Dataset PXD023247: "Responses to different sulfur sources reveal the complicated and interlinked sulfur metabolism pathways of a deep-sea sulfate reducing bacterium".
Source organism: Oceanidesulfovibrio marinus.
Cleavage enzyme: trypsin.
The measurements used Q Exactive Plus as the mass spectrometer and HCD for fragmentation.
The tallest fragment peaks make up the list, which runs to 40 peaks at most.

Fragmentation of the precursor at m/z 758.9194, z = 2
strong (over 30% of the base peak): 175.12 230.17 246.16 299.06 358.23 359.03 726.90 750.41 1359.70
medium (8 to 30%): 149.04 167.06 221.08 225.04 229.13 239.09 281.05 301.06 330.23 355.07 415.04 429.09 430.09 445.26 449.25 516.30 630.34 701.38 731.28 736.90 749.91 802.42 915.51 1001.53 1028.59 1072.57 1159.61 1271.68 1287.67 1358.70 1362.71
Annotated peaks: 175.12 = y1 +R | 246.16 = y2 +A | 1001.53 = y9 | 1072.57 = y10 +A | 1159.61 = y11 +S | 358.23 = b1 +(+229.16)-Q | 445.26 = b2 +S | 516.30 = b3 +A | 630.34 = b4 +N | 701.38 = b5 +A | 802.42 = b6 +T | 915.51 = b7 +L | 1028.59 = b8 +L | 1271.68 = b10 +NE | 229.13 = y2-NH3 | 330.23 = a1 | 749.91 = parent-H2O++ | 750.41 = parent-NH3++ | 230.17 = intact tag
ID: (+229.16)-QSANATLLNEAR (near certain)
Modifications: a TMT 6/10/11-plex tag on the N-terminus | Calculated mass: 1515.8208 Da | Bonds covered: 10 of 11 | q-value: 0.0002